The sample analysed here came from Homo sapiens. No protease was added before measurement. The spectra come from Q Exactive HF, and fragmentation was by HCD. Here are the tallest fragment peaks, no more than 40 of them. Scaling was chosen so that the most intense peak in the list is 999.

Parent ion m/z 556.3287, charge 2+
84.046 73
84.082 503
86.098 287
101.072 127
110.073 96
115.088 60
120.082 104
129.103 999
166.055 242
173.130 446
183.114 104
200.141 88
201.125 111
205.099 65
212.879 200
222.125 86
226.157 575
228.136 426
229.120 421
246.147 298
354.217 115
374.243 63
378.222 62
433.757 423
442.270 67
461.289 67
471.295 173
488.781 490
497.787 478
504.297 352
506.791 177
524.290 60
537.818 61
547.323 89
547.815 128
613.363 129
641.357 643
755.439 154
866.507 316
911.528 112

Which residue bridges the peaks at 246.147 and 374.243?
Between the peaks lies a gap of 128.096, matching lysine (K), for which the residue mass is 128.095.

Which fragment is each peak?
246.147: y2+
374.243: y3+
471.295: y4+
911.528: y7+
201.125: b2+
504.297: b4+
641.357: b5+
866.507: b7+
433.757: b7++
497.787: b8++
228.136: y2-H2O+
229.120: y2-NH3+
183.114: b2-H2O+
488.781: b8-H2O++
173.130: a2+
613.363: a5+
547.323: prec-H2O++
547.815: prec-NH3++
226.157: internal PK
354.217: internal PKQ
84.046: Imm-Q-NH3
84.082: Imm-K-NH3
86.098: Imm-L/I
101.072: Imm-Q
110.073: Imm-H
120.082: Imm-F

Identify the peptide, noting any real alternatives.
SLFRHPKQV
Estimated probability: 0.99
Alternatives: none found

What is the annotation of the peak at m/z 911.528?
What appears at m/z 911.528 is y7+, namely the last 7 residues (FRHPKQV), charge 1+.

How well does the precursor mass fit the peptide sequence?
The computed m/z is 556.3222; the error is therefore +11.7 ppm.